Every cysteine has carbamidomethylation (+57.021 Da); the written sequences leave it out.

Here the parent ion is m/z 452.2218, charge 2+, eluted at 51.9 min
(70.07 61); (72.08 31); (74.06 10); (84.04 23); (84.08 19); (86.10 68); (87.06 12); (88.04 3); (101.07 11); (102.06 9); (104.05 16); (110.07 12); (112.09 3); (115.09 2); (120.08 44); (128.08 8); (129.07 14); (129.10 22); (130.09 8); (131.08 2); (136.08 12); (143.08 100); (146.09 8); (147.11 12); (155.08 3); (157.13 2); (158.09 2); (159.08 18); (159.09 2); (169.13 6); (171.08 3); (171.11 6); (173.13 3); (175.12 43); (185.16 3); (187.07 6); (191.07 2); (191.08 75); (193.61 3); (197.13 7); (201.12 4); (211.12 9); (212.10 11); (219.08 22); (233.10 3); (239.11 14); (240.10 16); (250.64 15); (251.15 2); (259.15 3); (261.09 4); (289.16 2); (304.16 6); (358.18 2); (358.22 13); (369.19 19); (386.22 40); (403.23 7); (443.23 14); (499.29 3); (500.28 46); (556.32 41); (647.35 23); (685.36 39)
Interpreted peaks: a2 (191.08) | Imm-L/I (86.10) | Imm-P (70.07) | y1 (175.12) | y5 (556.32) | y3 (386.22) | y6 (685.36) | Imm-E-H2O (84.04) | b2 (219.08) | y3-NH3 (369.19) | int(EG-CO) (159.08) | Imm-M (104.05) | Imm-N (87.06) | int(PN) (212.10) | Imm-E (102.06) | int(EG) (187.07) | int(GL) (171.11) | int(ME) (261.09) | Imm-R-NH3 (112.09) | y4 (499.29) | int(ME-CO) (233.10) | y1-NH3 (158.09) | y2 (289.16)
Sequence: SMEGLPNR, probability 0.99
PTMs: none
Molecular formula: C36H62N12O13S
Calculated mass: 902.4280 Da
Precursor error: +1.2 ppm
Protein's organism: Glycine max
Observed mass: 902.429 Da

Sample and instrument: Taxonomy: Glycine max. Cleavage enzyme: trypsin. Instrument = Q Exactive HF.